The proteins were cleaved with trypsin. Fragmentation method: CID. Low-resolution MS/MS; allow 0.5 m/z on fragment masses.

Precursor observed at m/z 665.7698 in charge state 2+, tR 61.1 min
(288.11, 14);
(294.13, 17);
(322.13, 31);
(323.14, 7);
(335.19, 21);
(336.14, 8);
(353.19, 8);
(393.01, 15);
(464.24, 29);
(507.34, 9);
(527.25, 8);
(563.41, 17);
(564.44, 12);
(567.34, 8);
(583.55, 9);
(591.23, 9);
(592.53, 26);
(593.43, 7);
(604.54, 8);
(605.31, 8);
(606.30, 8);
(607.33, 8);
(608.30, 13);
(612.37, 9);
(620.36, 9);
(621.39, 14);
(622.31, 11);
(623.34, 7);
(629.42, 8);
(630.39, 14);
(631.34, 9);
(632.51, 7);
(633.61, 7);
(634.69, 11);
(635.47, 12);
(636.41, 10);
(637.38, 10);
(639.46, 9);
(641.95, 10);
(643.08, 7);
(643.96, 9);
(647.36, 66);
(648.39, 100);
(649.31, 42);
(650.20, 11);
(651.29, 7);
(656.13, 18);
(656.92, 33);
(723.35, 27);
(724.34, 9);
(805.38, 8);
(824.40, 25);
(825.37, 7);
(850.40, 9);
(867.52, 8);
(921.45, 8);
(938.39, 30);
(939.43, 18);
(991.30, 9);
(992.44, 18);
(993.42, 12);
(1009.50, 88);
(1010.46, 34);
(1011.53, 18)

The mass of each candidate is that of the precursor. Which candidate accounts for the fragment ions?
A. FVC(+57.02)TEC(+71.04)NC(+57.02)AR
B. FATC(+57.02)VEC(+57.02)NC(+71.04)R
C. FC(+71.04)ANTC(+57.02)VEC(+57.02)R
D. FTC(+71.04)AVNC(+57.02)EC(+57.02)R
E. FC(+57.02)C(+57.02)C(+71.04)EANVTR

Option C. The matched b and y ions number 2 for A, 3 for B, 13 for C, 5 for D and 2 for E.

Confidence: good, 90%
Fragment assignments: 294.13 -> a2, 322.13 -> b2, 335.19 -> y2, 464.24 -> y3, 507.34 -> b4, 563.41 -> y4, 591.23 -> b5-NH3, 592.53 -> y9 2+, 608.30 -> b5, 656.92 -> prec-H2O 2+, 723.35 -> y5, 724.34 -> y5 M+1, 824.40 -> y6, 825.37 -> y6 M+1, 850.40 -> b7-NH3, 867.52 -> b7, 938.39 -> y7, 939.43 -> y7 M+1, 992.44 -> y8-NH3, 993.42 -> y8-NH3 M+1, 1009.50 -> y8, 1010.46 -> y8 M+1